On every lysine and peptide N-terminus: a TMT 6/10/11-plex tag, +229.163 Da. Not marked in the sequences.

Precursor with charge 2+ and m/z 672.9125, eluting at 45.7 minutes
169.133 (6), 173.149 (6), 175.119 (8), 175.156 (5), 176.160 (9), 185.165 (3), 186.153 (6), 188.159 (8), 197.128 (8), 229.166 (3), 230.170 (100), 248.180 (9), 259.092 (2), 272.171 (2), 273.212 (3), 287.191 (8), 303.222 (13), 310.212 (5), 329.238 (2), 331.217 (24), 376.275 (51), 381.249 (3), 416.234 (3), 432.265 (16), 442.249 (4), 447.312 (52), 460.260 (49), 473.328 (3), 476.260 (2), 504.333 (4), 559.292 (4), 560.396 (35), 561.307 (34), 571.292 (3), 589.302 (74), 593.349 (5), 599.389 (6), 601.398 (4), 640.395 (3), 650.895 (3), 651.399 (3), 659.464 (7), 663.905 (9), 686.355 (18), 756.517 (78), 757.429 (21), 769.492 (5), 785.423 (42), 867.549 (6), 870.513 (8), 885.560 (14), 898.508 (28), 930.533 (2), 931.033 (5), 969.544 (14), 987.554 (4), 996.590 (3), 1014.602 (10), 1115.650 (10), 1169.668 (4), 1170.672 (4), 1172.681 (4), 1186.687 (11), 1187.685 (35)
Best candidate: TEEPVIAK (99%)
Modified residues: only the fixed ones | Molecular formula: C55[13C]8H107N11[15N]2O18 | Share of listed intensity explained: 79% | Bond coverage: 7 of 7 | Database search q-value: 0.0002 | Protein match: mannose-6-phosphate isomerase (Mpi, Q9VH77) | Location: 174-181 | Organism: Drosophila melanogaster | Residues the ladder does not order: none
Fragment matches: internal PV-CO 169.133 | internal PV 197.128 | cleaved tag 230.170 | internal EE 259.092 | a1 303.222 | internal PVI 310.212 | b1 331.217 | y1 376.275 | internal PVIA 381.249 | a2 432.265 | b2-H2O 442.249 | y2 447.312 | b2 460.260 | y3 560.396 | a3 561.307 | b3-H2O 571.292 | b3 589.302 | y4 659.464 | p-H2O^2 663.905 | b4 686.355 | y5 756.517 | a5 757.429 | b5 785.423 | y6-H2O 867.549 | a6 870.513 | y6 885.560 | b6 898.508 | b7 969.544 | y7-H2O 996.590 | y7 1014.602

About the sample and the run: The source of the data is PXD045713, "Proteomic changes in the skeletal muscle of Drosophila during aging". Source species: Drosophila melanogaster. Experimental condition: run type: fraction series; strain: w1118; material: thorax (skeletal muscle), male; mixed conditions: age 1 week and 8 weeks; fraction: 8. Digestion enzyme: trypsin. Instrument: Orbitrap Fusion (fragmentation by HCD).